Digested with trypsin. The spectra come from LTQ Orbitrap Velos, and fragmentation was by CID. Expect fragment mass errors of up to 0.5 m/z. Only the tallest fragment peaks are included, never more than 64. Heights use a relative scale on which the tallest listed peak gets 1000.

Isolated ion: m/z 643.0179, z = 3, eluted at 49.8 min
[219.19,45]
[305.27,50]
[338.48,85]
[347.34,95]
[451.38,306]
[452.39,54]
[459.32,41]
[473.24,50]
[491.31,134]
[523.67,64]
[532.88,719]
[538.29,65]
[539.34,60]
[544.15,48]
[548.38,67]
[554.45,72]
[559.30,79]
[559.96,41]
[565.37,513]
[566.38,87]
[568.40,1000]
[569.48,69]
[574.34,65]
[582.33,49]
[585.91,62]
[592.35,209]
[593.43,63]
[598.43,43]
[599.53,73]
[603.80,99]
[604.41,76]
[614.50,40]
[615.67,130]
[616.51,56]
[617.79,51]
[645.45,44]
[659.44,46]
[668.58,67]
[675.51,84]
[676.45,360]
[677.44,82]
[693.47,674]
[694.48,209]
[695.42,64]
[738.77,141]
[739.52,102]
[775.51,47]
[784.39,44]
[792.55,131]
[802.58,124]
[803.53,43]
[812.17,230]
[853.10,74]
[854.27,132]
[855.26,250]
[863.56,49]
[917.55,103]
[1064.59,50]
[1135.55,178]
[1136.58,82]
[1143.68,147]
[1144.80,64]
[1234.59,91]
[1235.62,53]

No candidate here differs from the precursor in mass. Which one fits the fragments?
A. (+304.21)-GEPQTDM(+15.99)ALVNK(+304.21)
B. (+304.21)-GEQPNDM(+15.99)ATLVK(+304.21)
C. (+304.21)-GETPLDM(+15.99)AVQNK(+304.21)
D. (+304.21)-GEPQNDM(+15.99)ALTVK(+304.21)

Answer: C ((+304.21)-GETPLDM(+15.99)AVQNK(+304.21)). b and y ions matched: 3 for A, 2 for B, 14 for C and 2 for D.

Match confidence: 99%
Ions assigned: b(8)++ 568.40, b(7)++ 532.88, y(3)+ 693.47, y(2)+ 565.37, y(3)-NH3+ 676.45, y(1)+ 451.38, b(3)+ 592.35, y(3)+ 13C 694.48, b(8)+ 1135.55, b(11)++ 738.77, b(2)+ 491.31, y(4)+ 792.55, b(5)+ 802.58, b(6)+ 917.55, y(3)++ 347.34, b(9)+ 1234.59, y(2)+ 13C 566.38, y(3)-H2O+ 675.51, y(3)-NH3+ 13C 677.44, b(8)+ 13C 1136.58, b(8)-H2O++ 559.30, y(7)-H2O++ 554.45, y(9)++ 668.58, y(2)-NH3+ 548.38, b(3)-H2O+ 574.34, b(3)+ 13C 593.43, y(1)+ 13C 452.39, b(9)+ 13C 1235.62, b(9)++ 617.79, b(2)-H2O+ 473.24, b(7)+ 1064.59, y(5)+ 863.56, y(4)-NH3+ 775.51, y(9)-H2O++ 659.44, b(5)-H2O+ 784.39, b(5)+ 13C 803.53, b(6)++ 459.32